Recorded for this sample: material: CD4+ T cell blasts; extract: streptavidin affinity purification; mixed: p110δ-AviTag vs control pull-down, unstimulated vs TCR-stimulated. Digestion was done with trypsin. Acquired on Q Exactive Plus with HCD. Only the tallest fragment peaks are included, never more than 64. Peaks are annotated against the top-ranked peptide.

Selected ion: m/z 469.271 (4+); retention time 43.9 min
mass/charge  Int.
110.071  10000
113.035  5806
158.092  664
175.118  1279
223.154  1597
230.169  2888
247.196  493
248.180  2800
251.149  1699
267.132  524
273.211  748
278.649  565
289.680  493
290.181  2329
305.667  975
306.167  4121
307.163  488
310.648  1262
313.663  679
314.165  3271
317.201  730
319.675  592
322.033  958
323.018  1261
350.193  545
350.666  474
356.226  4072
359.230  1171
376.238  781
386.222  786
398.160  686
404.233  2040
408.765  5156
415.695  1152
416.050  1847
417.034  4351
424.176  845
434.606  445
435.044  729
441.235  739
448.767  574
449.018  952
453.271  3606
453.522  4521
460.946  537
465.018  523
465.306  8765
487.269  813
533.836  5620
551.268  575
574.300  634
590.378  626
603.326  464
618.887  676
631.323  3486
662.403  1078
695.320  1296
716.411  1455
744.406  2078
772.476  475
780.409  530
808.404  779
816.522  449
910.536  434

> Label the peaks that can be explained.
imm. H at 110.07, y1-NH3+ at 158.09, y1+ at 175.12, internal LH-CO at 223.15, cleaved tag at 230.17, internal LH at 251.15, b1+ at 317.20, y7+++ at 356.23, y4++ at 359.23, a2+ at 376.24, b2-H2O+ at 386.22, b2+ at 404.23, y5++ at 408.77, precursor-CH4SO++++ at 453.27, precursor-CH4SO++++ isotope at 453.52, precursor-NH3++++ at 465.02, y6++ at 465.31, b3-CH4SO+ at 487.27, y7++ at 533.84, b3+ at 551.27, b4-CH4SO+ at 574.30, y8++ at 590.38, y9++ at 618.89, b5-CH4SO+ at 631.32, y10++ at 662.40, b5+ at 695.32, b6-CH4SO+ at 744.41, a6+ at 780.41, b6+ at 808.40, y5+ at 816.52

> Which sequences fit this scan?
(tmt)-SSM(ox)SGLHLVK(tmt)QGR
Confidence: very high, 99%

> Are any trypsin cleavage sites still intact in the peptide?
The missed-cleavage count is 1, with no cut after K10.